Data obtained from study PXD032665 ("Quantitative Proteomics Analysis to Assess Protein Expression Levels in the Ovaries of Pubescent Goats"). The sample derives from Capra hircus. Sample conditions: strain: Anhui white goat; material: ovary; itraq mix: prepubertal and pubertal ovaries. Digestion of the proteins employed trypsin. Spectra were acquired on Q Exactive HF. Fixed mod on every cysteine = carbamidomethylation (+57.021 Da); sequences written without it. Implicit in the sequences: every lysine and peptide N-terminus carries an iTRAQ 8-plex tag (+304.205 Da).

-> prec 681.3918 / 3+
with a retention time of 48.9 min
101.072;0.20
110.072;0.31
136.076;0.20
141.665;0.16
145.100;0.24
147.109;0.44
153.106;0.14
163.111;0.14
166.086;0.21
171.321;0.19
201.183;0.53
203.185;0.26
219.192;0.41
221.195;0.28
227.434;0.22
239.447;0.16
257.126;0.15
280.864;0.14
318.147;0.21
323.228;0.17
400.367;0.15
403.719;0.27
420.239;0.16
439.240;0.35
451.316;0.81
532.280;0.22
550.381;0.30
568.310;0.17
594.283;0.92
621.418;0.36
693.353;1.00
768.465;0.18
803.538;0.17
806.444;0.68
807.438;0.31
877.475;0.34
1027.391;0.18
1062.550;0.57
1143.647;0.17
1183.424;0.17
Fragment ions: no assignments
Possible identities: unidentified